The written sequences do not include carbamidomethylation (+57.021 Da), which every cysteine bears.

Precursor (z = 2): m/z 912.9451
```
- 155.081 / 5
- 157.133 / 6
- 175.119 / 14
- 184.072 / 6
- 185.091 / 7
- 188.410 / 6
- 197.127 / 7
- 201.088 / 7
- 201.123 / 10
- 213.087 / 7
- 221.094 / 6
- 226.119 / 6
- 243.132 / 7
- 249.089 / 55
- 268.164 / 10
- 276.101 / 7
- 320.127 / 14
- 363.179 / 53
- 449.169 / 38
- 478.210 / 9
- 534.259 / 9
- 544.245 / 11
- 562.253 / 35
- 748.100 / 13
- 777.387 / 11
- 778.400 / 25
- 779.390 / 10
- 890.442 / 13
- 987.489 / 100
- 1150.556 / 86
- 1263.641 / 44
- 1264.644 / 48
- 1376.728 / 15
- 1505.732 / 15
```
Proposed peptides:
  M[Oxidation]TAELINPIAIEQGMR + a sodium ion in place of a proton (+21.982 Da) (site open), probability 0.40
Peak labels:
- y1, 175.119
- b2-CH4SO, 185.091
- int. AE, 201.088
- a2, 221.094
- int. EL, 243.132
- b2, 249.089
- b3, 320.127
- y3, 363.179
- b4, 449.169
- a5, 534.259
- b5-H2O, 544.245
- b5, 562.253
- y10, 1150.556
- y11, 1263.641
- y11 isotope, 1264.644
- y12, 1376.728

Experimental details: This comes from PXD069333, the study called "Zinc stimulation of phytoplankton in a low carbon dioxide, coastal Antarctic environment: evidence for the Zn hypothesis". Conditions of this sample: organism: marine phytoplankton community (marine metagenome); material: seawater particulate biomass on GFF filter; setting: coastal Antarctic surface ocean, shipboard incubation; treatment: unamended control. Digested with trypsin. Recorded on Orbitrap Fusion.